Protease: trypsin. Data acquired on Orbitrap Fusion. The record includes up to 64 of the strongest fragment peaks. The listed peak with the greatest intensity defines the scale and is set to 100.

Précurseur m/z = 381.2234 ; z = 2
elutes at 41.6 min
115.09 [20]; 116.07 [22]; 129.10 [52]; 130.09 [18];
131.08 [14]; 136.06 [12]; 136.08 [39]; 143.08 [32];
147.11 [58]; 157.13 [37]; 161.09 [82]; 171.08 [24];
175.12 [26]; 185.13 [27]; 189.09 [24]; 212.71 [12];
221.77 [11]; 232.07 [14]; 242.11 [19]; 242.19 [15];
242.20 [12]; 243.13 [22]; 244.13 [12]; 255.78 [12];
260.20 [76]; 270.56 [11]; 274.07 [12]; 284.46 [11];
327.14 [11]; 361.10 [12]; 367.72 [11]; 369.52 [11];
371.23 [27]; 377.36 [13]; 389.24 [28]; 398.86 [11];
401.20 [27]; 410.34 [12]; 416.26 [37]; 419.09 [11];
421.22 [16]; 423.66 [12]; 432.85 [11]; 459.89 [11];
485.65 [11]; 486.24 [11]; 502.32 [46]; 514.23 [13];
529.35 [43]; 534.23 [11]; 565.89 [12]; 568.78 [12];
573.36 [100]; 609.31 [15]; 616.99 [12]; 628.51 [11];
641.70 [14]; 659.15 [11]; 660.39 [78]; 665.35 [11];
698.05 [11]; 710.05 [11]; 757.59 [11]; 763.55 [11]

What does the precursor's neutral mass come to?
760.432 Da = 2 × (m/z − 1.00728).

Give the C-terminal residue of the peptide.
It is lysine (K).

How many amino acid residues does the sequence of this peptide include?
Peptide length = 7 residues.

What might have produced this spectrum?
TSALELK (99%)

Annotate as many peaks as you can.
129.10: y_1-H2O+
130.09: y_1-NH3+
147.11: y_1+
157.13: internal-AL-CO
161.09: a_2+
171.08: b_2-H2O+
185.13: internal-AL
189.09: b_2+
242.11: b_3-H2O+
242.19: y_2-H2O+
243.13: internal-LE
260.20: y_2+
371.23: y_3-H2O+
389.24: y_3+
401.20: internal-SALE
502.32: y_4+
573.36: y_5+
660.39: y_6+

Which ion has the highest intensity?
Ion: y_5+. m/z: 573.36. Corresponds to the last 5 residues (ALELK), charge 1+.

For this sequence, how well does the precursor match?
Theoretical m/z = 381.2238, thus error = -1.1 ppm.

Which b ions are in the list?
b2.

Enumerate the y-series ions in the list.
y1, y2, y3, y4, y5 and y6.